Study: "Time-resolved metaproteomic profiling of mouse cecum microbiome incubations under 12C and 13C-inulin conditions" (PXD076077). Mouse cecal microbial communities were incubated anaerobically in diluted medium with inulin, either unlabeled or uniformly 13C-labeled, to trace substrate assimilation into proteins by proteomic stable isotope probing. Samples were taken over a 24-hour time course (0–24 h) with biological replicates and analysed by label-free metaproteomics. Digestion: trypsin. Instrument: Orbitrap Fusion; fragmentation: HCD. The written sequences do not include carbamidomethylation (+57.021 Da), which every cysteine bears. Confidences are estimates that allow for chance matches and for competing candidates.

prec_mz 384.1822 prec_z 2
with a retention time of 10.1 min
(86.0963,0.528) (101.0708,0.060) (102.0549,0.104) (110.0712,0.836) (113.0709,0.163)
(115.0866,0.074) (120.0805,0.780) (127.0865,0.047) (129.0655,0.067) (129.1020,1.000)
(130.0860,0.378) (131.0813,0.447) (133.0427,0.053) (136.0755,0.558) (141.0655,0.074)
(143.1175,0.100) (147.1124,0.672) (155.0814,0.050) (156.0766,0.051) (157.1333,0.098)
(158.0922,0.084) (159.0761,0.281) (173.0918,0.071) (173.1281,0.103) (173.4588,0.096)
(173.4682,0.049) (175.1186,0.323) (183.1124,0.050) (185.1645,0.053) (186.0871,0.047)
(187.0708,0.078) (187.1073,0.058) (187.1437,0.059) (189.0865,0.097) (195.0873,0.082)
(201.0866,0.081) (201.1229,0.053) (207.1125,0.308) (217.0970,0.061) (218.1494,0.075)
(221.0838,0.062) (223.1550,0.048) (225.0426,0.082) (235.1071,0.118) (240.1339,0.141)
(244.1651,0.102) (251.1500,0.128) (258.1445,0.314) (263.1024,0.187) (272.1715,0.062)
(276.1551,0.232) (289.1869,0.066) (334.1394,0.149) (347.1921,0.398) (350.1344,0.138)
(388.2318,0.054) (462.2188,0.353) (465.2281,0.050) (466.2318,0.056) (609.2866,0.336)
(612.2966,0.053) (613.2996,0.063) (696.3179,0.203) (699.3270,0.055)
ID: ASFDAEK - near certain
PTMs: none | Chemical formula: C33H50N8O13 | Theoretical neutral mass: 766.3497 Da | Precursor mass error: +0.1 ppm | Share of listed intensity explained: 50% | Bonds covered: 6 of 6 | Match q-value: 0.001 | Precursor neutral mass: 766.350 Da
Annotated peaks: y1-H2O (129.1020), imm(F) (120.0805), y1 (147.1124), a2 (131.0813), y3 (347.1921), y1-NH3 (130.0860), y4 (462.2188), y5 (609.2866), y2-H2O (258.1445), b2 (159.0761), y2 (276.1551), y6 (696.3179), internal FDA (334.1394), internal SFD (350.1344), imm(E) (102.0549), b2-H2O (141.0655)